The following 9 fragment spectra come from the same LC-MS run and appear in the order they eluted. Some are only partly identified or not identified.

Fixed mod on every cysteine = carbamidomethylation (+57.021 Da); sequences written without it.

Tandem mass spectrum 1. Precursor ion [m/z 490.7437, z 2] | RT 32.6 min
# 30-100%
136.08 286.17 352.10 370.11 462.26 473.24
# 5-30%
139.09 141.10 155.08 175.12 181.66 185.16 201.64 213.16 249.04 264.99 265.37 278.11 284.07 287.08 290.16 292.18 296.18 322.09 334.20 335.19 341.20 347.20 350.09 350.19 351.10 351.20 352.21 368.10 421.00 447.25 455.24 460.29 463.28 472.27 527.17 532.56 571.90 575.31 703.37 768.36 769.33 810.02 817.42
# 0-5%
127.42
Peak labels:
y1: 175.12
y3: 347.20
y4: 460.29
y5: 575.31
y6: 703.37
y7: 817.42
b2: 278.11
imm Y: 136.08
Suggested sequence: YNQDLTAR
Probability: 99%
Molecular formula: C41H65N13O15; Error: +0.5 ppm; Precursor neutral mass: 979.473 Da

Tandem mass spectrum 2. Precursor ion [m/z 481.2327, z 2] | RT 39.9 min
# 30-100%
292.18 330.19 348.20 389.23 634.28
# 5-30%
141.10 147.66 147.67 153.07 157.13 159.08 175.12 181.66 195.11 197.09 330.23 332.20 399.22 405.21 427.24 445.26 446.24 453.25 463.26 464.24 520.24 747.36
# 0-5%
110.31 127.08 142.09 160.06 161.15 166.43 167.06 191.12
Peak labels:
y1: 175.12
y3: 405.21
y4: 520.24
y5: 634.28
y6: 747.36
b2-H2O: 197.09
Suggested sequence: [Acetyl]-TALNDTER
Probability: 99%
Molecular formula: C38H64N12O17; Error: -0.4 ppm; Precursor neutral mass: 960.451 Da

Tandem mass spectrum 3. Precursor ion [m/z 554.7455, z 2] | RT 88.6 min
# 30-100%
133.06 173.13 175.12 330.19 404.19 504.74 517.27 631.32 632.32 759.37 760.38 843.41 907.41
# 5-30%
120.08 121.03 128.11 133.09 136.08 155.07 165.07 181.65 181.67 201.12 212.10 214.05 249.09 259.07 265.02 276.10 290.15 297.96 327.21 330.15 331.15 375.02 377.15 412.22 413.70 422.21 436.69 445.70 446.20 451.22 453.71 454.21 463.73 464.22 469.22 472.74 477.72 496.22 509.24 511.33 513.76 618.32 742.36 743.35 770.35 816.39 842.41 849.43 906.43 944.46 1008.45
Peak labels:
y1: 175.12
y2: 290.15
y3: 404.19
y4: 517.27
y5: 631.32
y6: 759.37
y7²⁺: 453.71
y7-CH4SO: 842.41
Suggested sequence: MAM[Oxidation]QNLNDR
Probability: 85%
Runners-up: M[Oxidation]AMQNLNDR - 5%
Molecular formula: C42H73N15O16S2; Error: -3.3 ppm; Precursor neutral mass: 1107.476 Da

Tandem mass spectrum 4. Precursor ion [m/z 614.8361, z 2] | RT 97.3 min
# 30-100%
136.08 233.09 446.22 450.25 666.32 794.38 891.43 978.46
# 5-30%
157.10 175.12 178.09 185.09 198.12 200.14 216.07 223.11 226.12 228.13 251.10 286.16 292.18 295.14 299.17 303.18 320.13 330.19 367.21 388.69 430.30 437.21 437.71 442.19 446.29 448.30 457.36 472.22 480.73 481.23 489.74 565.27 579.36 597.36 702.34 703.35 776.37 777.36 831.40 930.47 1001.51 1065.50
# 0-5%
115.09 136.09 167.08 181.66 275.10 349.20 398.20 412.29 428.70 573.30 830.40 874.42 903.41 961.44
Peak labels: nothing assigned
Suggested sequence: none found
Precursor neutral mass: 1227.658 Da
Several fragments fit a peptide of similar m/z: YSSPQTDFQR/2 at m/z 614.78, with y1 175.12, b2 251.10, y2 303.18, y3 450.25, y4 565.27, y5 666.32, y6 794.38, y7 891.43, y8 978.46, y9 1065.50

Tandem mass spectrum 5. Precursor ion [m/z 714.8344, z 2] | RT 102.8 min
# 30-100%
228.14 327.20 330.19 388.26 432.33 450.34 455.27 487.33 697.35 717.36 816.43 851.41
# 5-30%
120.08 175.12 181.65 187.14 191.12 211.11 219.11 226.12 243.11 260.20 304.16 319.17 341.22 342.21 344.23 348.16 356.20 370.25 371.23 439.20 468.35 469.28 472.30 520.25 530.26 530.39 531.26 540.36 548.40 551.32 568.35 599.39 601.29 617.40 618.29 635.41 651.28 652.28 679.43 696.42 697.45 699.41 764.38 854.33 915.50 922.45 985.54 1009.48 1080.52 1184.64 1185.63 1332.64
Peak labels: nothing assigned
Suggested sequence: no peptide assigned
Precursor neutral mass: 1427.654 Da

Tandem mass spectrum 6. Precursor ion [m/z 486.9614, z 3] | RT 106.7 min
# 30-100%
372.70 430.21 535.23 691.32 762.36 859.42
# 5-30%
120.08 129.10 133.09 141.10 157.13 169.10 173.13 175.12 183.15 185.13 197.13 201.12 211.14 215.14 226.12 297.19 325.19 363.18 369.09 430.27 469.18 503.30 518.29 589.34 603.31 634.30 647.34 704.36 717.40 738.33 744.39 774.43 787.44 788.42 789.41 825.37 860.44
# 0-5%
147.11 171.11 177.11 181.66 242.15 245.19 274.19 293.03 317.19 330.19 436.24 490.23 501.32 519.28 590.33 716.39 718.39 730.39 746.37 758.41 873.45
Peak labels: nothing assigned
Suggested sequence: no peptide assigned
Precursor neutral mass: 1457.862 Da
Several fragments fit a peptide of similar m/z: IPAGVGDGMR/2 at m/z 486.75, with y1 175.12, b2 211.14, y3 363.18, y5 535.23, y6 634.30, y7 691.32, y8 762.36

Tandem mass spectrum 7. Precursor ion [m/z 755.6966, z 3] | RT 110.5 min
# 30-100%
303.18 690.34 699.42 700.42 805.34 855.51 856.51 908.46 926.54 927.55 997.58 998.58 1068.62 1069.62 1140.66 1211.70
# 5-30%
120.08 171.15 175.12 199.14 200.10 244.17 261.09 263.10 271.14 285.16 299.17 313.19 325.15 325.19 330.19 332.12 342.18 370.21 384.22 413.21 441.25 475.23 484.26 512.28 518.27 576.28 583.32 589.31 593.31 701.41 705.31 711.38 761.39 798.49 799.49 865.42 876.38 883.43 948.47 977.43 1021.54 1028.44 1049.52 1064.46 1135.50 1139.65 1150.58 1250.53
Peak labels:
y1: 175.12
y2: 303.18
y4: 475.23
y5: 576.28
y7: 805.34
y8: 876.38
y9: 977.43
y10: 1064.46
y11: 1135.50
y12: 1250.53
b2: 199.14
a2: 171.15
imm F: 120.08
Suggested sequence: VVSANGQVLFDASTADNTGDQR
Probability: 90%
Molecular formula: C93H149N29O37; Error: +0.5 ppm; Precursor neutral mass: 2264.068 Da
Further peaks fit a co-eluting peptide: VAQAAAAAGVPTAALAR/2 at m/z 754.93, with b3 299.17, b4 370.21, b5 441.25, b6 512.28, b7 583.32, y7 699.42, b9 711.38, y8 798.49, y9 855.51, y10 926.54, y11 997.58, y12 1068.62, y13 1139.65

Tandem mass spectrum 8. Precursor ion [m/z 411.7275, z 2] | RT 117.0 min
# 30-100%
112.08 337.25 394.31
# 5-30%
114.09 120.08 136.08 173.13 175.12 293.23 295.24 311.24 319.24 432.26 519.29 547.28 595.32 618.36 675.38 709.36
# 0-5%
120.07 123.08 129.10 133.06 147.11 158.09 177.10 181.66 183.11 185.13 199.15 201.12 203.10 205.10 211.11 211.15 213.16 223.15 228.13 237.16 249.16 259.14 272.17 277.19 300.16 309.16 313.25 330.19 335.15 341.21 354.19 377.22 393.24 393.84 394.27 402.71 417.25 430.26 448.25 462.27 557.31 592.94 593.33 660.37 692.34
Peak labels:
y1: 175.12
y3: 377.22
y4: 448.25
y5: 595.32
y6: 709.36
b2: 228.13
b5: 547.28
y1-NH3: 158.09
y2-NH3: 259.14
y6-NH3: 692.34
b2-NH3: 211.11
a5: 519.29
imm F: 120.08
Suggested sequence: LNFATTR
Probability: 99%
Molecular formula: C36H59N11O11; Error: +1.1 ppm; Precursor neutral mass: 821.440 Da

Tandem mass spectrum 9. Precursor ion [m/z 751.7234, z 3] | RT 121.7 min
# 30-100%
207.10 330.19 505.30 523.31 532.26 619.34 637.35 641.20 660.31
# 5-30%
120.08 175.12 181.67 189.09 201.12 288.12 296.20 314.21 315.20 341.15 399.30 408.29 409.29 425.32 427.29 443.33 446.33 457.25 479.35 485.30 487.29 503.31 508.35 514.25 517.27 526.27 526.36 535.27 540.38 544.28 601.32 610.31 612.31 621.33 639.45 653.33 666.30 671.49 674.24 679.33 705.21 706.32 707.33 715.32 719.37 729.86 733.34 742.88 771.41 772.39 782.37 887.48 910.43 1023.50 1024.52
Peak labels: nothing assigned
Suggested sequence: no confident match
Precursor neutral mass: 2252.148 Da

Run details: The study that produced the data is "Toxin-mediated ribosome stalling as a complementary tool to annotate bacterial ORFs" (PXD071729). The origin of the sample is Mycobacterium tuberculosis H37Rv. enzyme=trypsin. Tandem mass spectra were obtained on Orbitrap Eclipse.